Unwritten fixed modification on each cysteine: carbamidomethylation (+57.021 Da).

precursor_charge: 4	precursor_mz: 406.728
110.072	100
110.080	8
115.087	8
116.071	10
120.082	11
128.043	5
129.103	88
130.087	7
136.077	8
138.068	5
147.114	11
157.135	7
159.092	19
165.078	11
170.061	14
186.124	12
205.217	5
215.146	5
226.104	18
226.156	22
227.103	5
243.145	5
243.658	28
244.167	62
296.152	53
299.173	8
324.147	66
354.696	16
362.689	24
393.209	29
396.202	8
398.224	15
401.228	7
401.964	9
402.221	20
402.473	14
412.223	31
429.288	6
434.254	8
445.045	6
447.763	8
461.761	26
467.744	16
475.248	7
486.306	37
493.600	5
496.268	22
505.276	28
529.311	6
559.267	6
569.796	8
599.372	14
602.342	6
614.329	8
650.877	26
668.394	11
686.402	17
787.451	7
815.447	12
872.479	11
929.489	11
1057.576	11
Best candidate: HWPFRVVSEGGKPK
Conf.: firm, 99%
PTMs: none
Chemical formula: C76H114N22O18
Calculated monoisotopic mass: 1622.8681 Da
Explained intensity: 75%
Bonds covered: 10 of 13
Taxon: Pogona vitticeps
Measured neutral mass: 1622.883 Da
Ion assignments:
y1+	147.114
y2+	244.167
y4+	429.288
y4++	215.146
y5+	486.306
y5++	243.658
y8++	401.228
y11++	602.342
y12++	650.877
y12+++	434.254
b2+	324.147
b5++	362.689
b6++	412.223
b7++	461.761
b8++	505.276
b9++	569.796
y1-H2O+	129.103
y1-NH3+	130.087
y2-H2O+	226.156
y6-H2O++	299.173
b8-H2O++	496.268
a2+	296.152
a3+	393.209
precursor-H2O++++	402.221
precursor-NH3++++	402.473
internal GK	186.124
internal GGK	243.145
internal PFRVV	599.372
internal PFRVVS	686.402
Imm-H	110.072
Imm-F	120.082
Imm-W	159.092

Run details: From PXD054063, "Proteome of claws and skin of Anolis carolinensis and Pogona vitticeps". The study covers Anolis carolinensis and Pogona vitticeps. Experimental condition: material: back skin. The protein sample was treated with trypsin for digestion. Instrument: Orbitrap Exploris 480; fragmentation: HCD.